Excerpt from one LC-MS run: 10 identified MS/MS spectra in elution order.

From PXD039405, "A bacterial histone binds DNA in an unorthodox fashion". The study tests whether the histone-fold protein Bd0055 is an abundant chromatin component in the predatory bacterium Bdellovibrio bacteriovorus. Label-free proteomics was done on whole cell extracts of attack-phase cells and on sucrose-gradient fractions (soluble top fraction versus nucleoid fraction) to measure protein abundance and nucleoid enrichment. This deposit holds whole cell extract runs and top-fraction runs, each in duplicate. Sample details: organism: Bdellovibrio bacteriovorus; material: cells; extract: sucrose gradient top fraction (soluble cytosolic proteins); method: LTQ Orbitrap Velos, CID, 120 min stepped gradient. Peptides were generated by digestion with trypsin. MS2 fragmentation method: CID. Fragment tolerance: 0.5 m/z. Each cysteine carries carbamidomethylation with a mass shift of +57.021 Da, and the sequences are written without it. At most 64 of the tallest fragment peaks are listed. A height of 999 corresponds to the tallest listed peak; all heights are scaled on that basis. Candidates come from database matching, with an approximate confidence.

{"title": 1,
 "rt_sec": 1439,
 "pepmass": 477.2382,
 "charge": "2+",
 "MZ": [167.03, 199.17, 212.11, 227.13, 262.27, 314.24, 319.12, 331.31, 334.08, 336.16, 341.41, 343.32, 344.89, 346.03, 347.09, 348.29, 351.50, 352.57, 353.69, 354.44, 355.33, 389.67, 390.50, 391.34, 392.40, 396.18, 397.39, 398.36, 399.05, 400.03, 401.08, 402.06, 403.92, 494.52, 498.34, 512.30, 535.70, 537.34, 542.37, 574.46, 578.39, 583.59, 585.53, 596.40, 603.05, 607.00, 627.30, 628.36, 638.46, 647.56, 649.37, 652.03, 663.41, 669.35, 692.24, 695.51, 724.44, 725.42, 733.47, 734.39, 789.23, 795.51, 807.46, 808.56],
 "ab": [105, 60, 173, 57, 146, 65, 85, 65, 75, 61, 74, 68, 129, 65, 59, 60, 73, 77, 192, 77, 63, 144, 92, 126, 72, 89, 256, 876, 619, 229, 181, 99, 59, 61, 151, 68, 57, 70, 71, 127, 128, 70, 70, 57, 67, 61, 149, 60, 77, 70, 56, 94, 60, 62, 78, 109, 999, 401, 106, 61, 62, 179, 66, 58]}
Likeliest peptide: ASAPEVHDK
ID confidence: 0.99
Other contenders: n/a
Modified residues: none; Molecular formula: C40H64N12O15
Peak identities: b3-H2O = 212.11 | y2 = 262.27 | y7(2+) = 398.36 | y3 = 399.05 | y3 M+1 = 400.03 | y4 = 498.34 | b6-H2O = 537.34 | y5 = 627.30 | y5 M+1 = 628.36 | y6 = 724.44 | y6 M+1 = 725.42 | y7 = 795.51 | b8 = 807.46

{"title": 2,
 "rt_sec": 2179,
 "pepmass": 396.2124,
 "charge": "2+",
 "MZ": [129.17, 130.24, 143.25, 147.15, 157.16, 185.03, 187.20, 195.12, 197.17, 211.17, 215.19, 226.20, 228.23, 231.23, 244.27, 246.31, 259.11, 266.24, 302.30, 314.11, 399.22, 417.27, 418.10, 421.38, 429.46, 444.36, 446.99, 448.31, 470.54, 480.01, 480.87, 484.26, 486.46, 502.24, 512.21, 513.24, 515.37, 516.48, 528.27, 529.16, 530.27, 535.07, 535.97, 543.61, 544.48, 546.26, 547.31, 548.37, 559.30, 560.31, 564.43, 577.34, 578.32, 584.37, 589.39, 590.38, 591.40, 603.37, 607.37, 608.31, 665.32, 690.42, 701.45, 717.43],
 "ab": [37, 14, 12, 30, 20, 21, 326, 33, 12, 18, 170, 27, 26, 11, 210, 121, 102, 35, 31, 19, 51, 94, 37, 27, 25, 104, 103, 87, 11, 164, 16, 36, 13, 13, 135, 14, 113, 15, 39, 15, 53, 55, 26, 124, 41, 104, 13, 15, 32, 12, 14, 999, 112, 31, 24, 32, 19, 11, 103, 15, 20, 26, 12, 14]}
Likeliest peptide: TLESDVK
ID confidence: 0.98
Other contenders: n/a
Modified residues: none; Molecular formula: C33H58N8O14
Peak identities: y1-H2O = 129.17 | y1 = 147.15 | a2 = 187.20 | b2 = 215.19 | y2-H2O = 228.23 | y2 = 246.31 | y4 = 448.31 | b5-H2O = 528.27 | b5-H2O M+1 = 529.16 | b5 = 546.26 | b5 M+1 = 547.31 | y5-H2O = 559.30 | y5 = 577.34 | y5 M+1 = 578.32 | y6 = 690.42

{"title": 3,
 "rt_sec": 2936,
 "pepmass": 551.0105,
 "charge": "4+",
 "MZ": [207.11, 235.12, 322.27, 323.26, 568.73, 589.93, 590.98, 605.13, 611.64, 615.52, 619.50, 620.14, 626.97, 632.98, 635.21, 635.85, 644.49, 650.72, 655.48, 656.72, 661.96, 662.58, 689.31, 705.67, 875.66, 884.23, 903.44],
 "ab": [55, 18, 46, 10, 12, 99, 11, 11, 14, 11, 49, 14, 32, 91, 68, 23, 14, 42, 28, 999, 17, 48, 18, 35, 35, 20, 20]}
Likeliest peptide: SFAESEIKPHVTHM[Oxidation]DEEAK
ID confidence: 0.90
Other contenders: n/a
Modified residues: oxidation on M14; Molecular formula: C94H145N25O34S
Peak identities: a2 = 207.11 | b2 = 235.12 | y15(3+) = 589.93 | y16(3+) = 632.98 | y17(3+) = 656.72 | y18(3+) = 705.67 | y15(2+) = 884.23

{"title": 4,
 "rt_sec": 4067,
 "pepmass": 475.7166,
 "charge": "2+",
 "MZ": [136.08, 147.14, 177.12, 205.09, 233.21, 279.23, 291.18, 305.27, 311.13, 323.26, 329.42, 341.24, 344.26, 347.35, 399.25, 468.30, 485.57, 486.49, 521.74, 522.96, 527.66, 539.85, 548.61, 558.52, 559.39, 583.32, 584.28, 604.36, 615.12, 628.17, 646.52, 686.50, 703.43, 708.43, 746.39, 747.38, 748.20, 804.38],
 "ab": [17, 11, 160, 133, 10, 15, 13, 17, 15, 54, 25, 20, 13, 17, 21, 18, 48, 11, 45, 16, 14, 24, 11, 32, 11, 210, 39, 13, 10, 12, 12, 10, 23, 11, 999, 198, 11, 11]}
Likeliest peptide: GFYDYSAK
ID confidence: 0.99
Other contenders: n/a
Modified residues: none; Molecular formula: C45H59N9O14
Peak identities: a2 = 177.12 | b2 = 205.09 | y5 = 583.32 | y5 M+1 = 584.28 | y6 = 746.39 | y6 M+1 = 747.38

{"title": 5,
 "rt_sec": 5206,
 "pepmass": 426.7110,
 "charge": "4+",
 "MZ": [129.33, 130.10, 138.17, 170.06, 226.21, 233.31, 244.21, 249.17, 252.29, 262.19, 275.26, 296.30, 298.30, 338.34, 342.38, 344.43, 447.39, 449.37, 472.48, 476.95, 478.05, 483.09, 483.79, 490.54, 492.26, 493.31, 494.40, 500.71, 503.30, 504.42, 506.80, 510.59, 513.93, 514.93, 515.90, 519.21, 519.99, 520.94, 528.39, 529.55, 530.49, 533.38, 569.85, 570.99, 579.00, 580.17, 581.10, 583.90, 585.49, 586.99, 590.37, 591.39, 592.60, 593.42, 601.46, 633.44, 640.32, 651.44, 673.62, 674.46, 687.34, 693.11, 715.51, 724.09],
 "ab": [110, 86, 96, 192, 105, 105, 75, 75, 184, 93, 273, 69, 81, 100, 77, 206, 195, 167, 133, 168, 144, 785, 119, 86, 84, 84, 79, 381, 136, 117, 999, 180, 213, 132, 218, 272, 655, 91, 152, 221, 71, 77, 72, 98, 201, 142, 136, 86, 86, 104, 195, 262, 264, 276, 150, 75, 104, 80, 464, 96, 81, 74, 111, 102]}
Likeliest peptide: WATWEHFNELDKK
ID confidence: 0.99
Other contenders: n/a
Modified residues: none; Molecular formula: C80H110N20O22
Peak identities: y2 = 275.26 | y7(2+) = 447.39 | y11(3+) = 483.09 | y4 = 503.30 | y12(3+) = 506.80 | y8(2+) = 515.90 | b12(3+) = 519.99 | b9(2+) = 601.46 | y10(2+) = 673.62 | y11(2+) = 724.09

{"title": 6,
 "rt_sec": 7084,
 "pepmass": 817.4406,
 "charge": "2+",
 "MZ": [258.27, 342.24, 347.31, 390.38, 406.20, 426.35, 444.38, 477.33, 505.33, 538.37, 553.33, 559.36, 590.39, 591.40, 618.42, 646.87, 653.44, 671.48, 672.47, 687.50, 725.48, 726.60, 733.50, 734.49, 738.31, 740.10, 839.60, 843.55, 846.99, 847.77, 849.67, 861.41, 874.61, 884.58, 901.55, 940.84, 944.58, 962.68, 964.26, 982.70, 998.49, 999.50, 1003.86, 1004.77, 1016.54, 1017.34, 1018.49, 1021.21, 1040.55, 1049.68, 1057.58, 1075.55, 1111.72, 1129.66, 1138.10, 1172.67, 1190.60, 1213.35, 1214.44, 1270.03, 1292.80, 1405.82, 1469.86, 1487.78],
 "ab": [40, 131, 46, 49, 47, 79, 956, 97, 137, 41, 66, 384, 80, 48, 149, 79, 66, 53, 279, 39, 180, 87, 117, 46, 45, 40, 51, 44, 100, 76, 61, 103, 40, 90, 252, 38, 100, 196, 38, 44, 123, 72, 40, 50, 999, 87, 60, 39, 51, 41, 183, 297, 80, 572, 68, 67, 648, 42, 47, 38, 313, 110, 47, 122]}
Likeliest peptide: VELYIDQTIDPSIK
ID confidence: 0.99
Other contenders: n/a
Modified residues: none; Molecular formula: C74H120N16O25
Peak identities: b3 = 342.24 | y3 = 347.31 | y4-H2O = 426.35 | y4 = 444.38 | a4 = 477.33 | b4 = 505.33 | y5 = 559.36 | a5 = 590.39 | b5 = 618.42 | y11(2+) = 646.87 | y6 = 672.47 | b6 = 733.50 | b6 M+1 = 734.49 | b7-H2O = 843.55 | b7 = 861.41 | y8-NH3 = 884.58 | y8 = 901.55 | b8-H2O = 944.58 | b8 = 962.68 | y9-H2O = 998.49 | y9 = 1016.54 | b9-H2O = 1057.58 | b9 = 1075.55 | y10-H2O = 1111.72 | y10 = 1129.66 | b10-H2O = 1172.67 | b10 = 1190.60 | y11 = 1292.80 | y12 = 1405.82 | b13-H2O = 1469.86 | b13 = 1487.78

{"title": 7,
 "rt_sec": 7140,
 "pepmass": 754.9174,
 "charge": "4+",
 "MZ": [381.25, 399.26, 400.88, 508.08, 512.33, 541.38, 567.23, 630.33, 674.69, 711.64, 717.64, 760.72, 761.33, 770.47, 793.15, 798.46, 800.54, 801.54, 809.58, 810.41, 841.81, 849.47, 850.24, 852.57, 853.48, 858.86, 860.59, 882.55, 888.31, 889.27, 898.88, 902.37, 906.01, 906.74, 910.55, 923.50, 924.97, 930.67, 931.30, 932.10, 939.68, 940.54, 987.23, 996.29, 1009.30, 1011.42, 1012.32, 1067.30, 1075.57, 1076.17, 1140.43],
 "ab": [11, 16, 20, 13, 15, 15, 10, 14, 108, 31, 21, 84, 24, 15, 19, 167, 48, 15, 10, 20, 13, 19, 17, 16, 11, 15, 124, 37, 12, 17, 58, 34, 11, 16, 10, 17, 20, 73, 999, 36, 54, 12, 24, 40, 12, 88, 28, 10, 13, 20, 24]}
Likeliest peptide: LIPDGELEEPLIIRPTSETIIGHQFAK
ID confidence: 0.99
Other contenders: n/a
Modified residues: none; Molecular formula: C137H222N34O42
Peak identities: y18(3+) = 674.69 | y20(3+) = 760.72 | y21(3+) = 798.46 | y7 = 800.54 | y7 M+1 = 801.54 | y23(3+) = 860.59 | y25(3+) = 931.30 | b9 = 996.29 | y18(2+) = 1011.42 | y20(2+) = 1140.43

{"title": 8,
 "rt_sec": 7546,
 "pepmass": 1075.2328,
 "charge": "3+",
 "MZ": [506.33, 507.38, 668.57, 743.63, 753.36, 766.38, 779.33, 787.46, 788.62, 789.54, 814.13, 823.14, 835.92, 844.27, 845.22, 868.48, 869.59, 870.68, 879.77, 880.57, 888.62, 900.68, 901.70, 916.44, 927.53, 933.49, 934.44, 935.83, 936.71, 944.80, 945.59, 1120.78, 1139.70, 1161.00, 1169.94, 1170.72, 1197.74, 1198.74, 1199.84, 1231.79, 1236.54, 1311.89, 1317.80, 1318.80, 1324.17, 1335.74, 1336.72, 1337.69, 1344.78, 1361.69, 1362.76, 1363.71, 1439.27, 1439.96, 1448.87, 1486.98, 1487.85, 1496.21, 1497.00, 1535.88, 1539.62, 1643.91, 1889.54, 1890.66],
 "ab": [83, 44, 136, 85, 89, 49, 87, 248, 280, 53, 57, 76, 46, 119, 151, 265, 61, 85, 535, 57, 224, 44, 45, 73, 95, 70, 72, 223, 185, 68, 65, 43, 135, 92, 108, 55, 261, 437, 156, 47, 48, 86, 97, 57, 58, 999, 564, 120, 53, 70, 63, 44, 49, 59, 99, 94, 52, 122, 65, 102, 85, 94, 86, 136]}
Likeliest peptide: YLSTLLAEQERAEALSLPVATVDENYLSK
ID confidence: 0.90
Other contenders: n/a
Modified residues: none; Molecular formula: C143H231N35O49
Peak identities: y12(2+) = 668.57 | y6 = 753.36 | b14(2+) = 788.62 | b15-H2O(2+) = 835.92 | b15(2+) or y23(3+) = 845.22 | y7 = 868.48 | y7 M+1 = 869.59 | b16-H2O(2+) = 879.77 | b16(2+) = 888.62 | y10 = 1139.70 | b22-H2O(2+) = 1169.94 | y22(2+) = 1231.79 | y12-H2O = 1317.80 | y12 = 1335.74 | y12 M+1 = 1336.72 | b26(2+) = 1439.27 | y13 = 1448.87 | b27-H2O(2+) = 1486.98 | b27(2+) = 1496.21 | y14 = 1535.88 | b28(2+) = 1539.62

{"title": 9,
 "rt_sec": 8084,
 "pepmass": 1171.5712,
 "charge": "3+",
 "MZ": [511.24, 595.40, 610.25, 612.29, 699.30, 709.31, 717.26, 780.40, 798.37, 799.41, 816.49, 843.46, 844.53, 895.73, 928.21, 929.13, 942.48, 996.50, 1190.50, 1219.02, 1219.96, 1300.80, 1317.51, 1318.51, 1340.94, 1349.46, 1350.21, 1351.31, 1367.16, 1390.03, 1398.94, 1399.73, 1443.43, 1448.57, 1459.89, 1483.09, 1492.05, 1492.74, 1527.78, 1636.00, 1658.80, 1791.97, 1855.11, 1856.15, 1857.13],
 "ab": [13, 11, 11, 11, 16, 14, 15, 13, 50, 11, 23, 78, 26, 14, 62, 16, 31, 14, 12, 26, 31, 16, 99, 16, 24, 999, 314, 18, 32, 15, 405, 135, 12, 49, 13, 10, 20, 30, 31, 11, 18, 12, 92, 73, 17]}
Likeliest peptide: GWSEASVVPYGPLSLDPGASVFHYGQALFEGM[Oxidation]K
ID confidence: 0.90
Other contenders: n/a
Modified residues: oxidation on M32; Molecular formula: C162H234N38O48S
Peak identities: b8-H2O = 798.37 | b8-H2O M+1 = 799.41 | b8 = 816.49 | y17(2+) = 928.21 | b19(2+) = 942.48 | y23(2+) = 1219.02 | y25(2+) = 1349.46 | y26(2+) = 1398.94 | y27(2+) = 1448.57 | y17 = 1855.11 | y17 M+1 = 1856.15

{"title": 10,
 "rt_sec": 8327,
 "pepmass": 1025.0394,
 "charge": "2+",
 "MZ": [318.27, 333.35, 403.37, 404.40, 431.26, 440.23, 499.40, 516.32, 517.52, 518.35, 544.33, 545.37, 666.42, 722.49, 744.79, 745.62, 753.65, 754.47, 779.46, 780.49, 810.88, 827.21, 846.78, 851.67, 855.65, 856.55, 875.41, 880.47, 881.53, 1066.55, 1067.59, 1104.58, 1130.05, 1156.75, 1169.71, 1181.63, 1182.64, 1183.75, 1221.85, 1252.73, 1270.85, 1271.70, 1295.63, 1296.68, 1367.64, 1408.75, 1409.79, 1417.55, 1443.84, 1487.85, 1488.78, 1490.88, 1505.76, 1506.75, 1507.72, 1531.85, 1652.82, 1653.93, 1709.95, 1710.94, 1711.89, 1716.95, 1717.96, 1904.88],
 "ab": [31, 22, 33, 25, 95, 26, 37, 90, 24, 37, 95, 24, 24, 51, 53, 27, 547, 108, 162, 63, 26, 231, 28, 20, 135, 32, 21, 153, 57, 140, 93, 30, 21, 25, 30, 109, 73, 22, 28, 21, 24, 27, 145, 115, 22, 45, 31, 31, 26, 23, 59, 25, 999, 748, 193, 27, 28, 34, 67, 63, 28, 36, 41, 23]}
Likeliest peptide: LILGFPLNDWTGGFNAWK
ID confidence: 0.99
Other contenders: n/a
Modified residues: none; Molecular formula: C100H141N23O24
Peak identities: y2 = 333.35 | a5 = 516.32 | y4 = 518.35 | b5 = 544.33 | b5 M+1 = 545.37 | y6 = 722.49 | y13(2+) = 753.65 | y7 = 779.46 | y7 M+1 = 780.49 | y14(2+) = 827.21 | b8-NH3 = 851.67 | y15(2+) = 855.65 | y8 = 880.47 | y8 M+1 = 881.53 | y9 = 1066.55 | y9 M+1 = 1067.59 | b10 = 1169.71 | y10 = 1181.63 | y10 M+1 = 1182.64 | b11-H2O = 1252.73 | b11 = 1270.85 | y11 = 1295.63 | y11 M+1 = 1296.68 | y12 = 1408.75 | y12 M+1 = 1409.79 | y13-H2O = 1487.85 | y13-NH3 = 1488.78 | y13 = 1505.76 | y13 M+1 = 1506.75 | b14 = 1531.85 | y14 = 1652.82 | y14 M+1 = 1653.93 | y15 = 1709.95 | y15 M+1 = 1710.94 | b16 = 1716.95 | b16 M+1 = 1717.96